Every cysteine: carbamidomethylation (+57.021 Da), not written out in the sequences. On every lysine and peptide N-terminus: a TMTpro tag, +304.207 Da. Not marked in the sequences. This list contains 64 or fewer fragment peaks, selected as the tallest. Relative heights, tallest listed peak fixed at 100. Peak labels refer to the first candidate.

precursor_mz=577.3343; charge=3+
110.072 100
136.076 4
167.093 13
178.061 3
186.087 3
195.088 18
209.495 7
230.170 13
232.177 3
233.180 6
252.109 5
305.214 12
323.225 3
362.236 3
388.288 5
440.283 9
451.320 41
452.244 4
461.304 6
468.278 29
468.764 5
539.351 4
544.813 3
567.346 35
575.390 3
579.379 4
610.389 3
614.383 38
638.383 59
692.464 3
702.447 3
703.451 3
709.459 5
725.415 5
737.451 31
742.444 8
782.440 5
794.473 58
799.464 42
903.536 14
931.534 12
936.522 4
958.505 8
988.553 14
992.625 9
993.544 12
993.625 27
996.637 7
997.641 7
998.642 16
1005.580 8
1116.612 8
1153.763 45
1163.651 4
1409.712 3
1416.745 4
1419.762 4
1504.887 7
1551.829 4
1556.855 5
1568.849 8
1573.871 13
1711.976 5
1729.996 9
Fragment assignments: 451.320: y1 +K, 614.383: y2 +Y, 742.444: y3 +Q, 799.464: y4 +G, 936.522: y5 +H, 468.764: y5^2, 993.544: y6 +G, 1163.651: y8 +AV, 468.278: b1 +Y, 567.346: b2 +V, 638.383: b3 +A, 737.451: b4 +V, 794.473: b5 +G, 931.534: b6 +H, 988.553: b7 +G, 1116.612: b8 +Q, 725.415: y3-NH3, 782.440: y4-NH3, 440.283: a1, 539.351: a2, 610.389: a3, 709.459: a4, 903.536: a6, 1729.996: precursor, 167.093: int(GH-CO), 186.087: int(GQ), 195.088: int(GH), 252.109: int(GHG), 110.072: imm H, 136.076: imm Y, 305.214: cleaved tag
Candidate: YVAVGHGQYK
Chance of being right: 99%
Calculated monoisotopic mass: 1728.9808 Da
Precursor error: +0.1 ppm
Bonds covered: 9 of 9
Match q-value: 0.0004

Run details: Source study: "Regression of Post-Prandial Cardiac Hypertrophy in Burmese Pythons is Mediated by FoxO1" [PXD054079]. organism=Python bivittatus. Ventricle lysed in SDS buffer, reduced/alkylated, SP3 digestion with Lys-C/trypsin, TMTpro 16-plex labelling, high-pH reversed-phase fractionation into 12 fractions, nano C18 LC on Q Exactive HF-X, HCD MS2 data-dependent top-15. The sample: material: heart ventricle tissue; mixed: pooled feeding timepoints (TMT multiplex). The proteins underwent trypsin digestion. Recorded on Q Exactive HF-X. Processing: isotope clusters collapsed and converted to charge 1; other peaks left as measured.